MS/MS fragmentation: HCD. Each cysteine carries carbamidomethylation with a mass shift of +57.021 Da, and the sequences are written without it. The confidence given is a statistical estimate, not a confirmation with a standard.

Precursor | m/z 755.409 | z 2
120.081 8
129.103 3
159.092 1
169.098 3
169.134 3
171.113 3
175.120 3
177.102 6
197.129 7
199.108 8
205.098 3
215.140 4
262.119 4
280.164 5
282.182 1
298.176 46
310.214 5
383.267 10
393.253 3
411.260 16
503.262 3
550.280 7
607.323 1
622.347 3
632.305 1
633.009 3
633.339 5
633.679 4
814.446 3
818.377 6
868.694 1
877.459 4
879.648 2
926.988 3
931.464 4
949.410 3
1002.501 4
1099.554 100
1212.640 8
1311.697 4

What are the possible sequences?
1) TPVIPALWEAEAGR (high)

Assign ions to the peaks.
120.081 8 none
129.103 3 none
159.092 1 Imm-W
169.098 3 internal PA
169.134 3 internal PV-CO
171.113 3 a2
175.120 3 y1
177.102 6 none
197.129 7 internal PV
199.108 8 b2
205.098 3 none
215.140 4 none
262.119 4 none
280.164 5 b3-H2O
282.182 1 internal IPA
298.176 46 b3
310.214 5 internal PVI
383.267 10 a4
393.253 3 b4-H2O
411.260 16 b4
503.262 3 y5
550.280 7 y10 2+
607.323 1 none
622.347 3 none
632.305 1 y6
633.009 3 none
633.339 5 none
633.679 4 none
814.446 3 none
818.377 6 y7
868.694 1 none
877.459 4 none
879.648 2 none
926.988 3 none
931.464 4 y8
949.410 3 none
1002.501 4 y9
1099.554 100 y10
1212.640 8 y11
1311.697 4 y12

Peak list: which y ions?
y1, y5, y6, y7, y8, y9, y10, y11 and y12.

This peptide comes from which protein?
NANOG neighbor homeobox (NANOGNB, Q7Z5D8), residues 8 to 21.